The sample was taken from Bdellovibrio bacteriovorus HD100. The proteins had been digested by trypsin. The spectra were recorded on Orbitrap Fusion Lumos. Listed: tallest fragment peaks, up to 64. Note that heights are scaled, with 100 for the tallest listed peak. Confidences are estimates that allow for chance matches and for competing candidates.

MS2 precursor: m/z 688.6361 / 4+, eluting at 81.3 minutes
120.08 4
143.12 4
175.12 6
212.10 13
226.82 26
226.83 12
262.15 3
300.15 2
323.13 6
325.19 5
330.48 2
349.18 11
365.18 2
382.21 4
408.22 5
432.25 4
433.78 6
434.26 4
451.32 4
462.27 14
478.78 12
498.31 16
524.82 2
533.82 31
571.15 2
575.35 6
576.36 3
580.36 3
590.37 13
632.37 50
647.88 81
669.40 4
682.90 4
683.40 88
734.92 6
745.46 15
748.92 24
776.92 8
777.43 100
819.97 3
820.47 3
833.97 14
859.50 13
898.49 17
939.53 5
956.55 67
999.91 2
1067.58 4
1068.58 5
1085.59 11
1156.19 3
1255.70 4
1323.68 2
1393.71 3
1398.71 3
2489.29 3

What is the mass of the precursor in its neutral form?
2750.515 Da; that is (m/z − 1.00728) times 4.

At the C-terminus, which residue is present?
R, arginine.

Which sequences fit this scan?
[TMTpro]-EK[TMTpro]EALDAMGIEPNIGLISSR (confident)

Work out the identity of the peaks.
175.12 y1, 262.15 y2, 349.18 y3, 462.27 y4, 575.35 y5, 632.37 y6, 745.46 y7, 859.50 y8, 956.55 y9, 478.78 y9++, 1085.59 y10, 1255.70 y12, 434.26 b1, 433.78 b2++, 498.31 b3++, 533.82 b4++, 590.37 b5++, 647.88 b6++, 683.40 b7++, 748.92 b8++, 777.43 b9++, 833.97 b10++, 898.49 b11++, 939.53 y9-NH3, 1067.58 y10-H2O, 524.82 b4-H2O++, 212.10 int. PN, 300.15 int. ALD, 325.19 int. PNI, 382.21 int. PNIG, 1068.58 y10-H2O isotope